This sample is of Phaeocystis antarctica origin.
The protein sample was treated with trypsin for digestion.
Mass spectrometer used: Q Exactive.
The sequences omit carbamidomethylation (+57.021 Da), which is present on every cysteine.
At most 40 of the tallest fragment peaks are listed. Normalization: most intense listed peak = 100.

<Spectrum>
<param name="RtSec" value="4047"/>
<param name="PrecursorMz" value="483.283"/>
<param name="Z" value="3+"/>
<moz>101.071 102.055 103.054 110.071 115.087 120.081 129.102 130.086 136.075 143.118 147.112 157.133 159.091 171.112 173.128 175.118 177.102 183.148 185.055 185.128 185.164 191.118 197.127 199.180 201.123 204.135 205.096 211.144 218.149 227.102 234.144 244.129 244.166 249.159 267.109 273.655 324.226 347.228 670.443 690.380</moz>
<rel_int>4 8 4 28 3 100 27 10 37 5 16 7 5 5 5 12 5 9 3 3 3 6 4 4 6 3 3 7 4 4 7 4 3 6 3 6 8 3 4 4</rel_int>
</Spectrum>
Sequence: FGPEHPIPLIISK (prob. 0.90)
Elemental formula: C70H110N16O17 | Calculated mass: 1446.8235 Da | Intensity explained: 65% | Cleavages seen: 5 of 12 | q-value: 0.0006 | Organism: Phaeocystis antarctica | Measured neutral mass: 1446.827 Da | Residues the ladder does not order: F1-G2, P3-I7, P8-I10
What each peak is: 102.055 [imm. E] | 110.071 [imm. H] | 120.081 [imm. F] | 129.102 [y1-H2O] | 130.086 [y1-NH3] | 147.112 [y1] | 173.128 [IS-CO internal] | 177.102 [a2] | 183.148 [PI-CO internal] | 201.123 [IS internal] | 205.096 [b2] | 211.144 [PI internal] | 227.102 [PE internal] | 234.144 [y2] | 267.109 [EH internal] | 324.226 [IPL internal] | 347.228 [y3] | 670.443 [y6]